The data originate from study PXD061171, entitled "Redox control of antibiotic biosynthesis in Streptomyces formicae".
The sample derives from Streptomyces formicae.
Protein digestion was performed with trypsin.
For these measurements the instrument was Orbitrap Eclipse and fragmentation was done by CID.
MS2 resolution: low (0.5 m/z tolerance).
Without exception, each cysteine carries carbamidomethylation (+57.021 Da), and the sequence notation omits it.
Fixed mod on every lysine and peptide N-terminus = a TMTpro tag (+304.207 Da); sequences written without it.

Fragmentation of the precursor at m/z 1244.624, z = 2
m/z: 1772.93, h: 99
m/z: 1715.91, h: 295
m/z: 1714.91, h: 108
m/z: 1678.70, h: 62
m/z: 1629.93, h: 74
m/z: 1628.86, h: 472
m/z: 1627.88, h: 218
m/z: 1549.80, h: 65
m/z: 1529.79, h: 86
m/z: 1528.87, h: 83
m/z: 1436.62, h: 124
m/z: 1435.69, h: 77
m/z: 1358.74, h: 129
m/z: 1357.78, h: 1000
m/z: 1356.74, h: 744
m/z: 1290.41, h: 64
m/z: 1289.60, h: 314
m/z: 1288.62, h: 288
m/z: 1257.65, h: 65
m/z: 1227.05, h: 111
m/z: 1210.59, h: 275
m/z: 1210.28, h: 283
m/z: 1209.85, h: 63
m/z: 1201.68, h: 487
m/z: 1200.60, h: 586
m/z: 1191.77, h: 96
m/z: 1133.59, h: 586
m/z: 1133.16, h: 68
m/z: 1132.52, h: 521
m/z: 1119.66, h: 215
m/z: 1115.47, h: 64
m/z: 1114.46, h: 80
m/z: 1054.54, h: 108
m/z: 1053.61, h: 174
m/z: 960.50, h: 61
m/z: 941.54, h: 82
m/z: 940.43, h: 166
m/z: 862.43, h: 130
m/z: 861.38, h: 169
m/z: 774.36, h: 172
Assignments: y9 774.36; y10 +S 861.38; y11 +V 960.50; y13 +GD 1132.52; y15 +GV 1288.62; y16 +F 1435.69; b5 940.43; b6 +L 1053.61; b7 +F 1200.60; b8 +G 1257.65; b9 +V 1356.74; b11 +GD 1528.87; b12 +V 1627.88; b13 +S 1714.91; y13-H2O 1114.46; y19-H2O 1772.93; b5 isotope 941.54; b6 isotope 1054.54; y13-H2O isotope 1115.47; b7 isotope 1201.68; b11 isotope 1529.79
Peptide call: ETYLELFGVGDVSGPDGTLGSA
Certainty: 90%
PTMs: only the fixed ones
Formula: C104[13C]7H171N23[15N]2O39
Share of listed intensity explained: 50%
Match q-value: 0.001
Protein match: Uncharacterized protein (KY5_5092c, A0A291QE77)
Taxon: Streptomyces formicae
Observed mass: 2487.233 Da
Residues the ladder does not order: E1-E5, G10-D11, G14-A22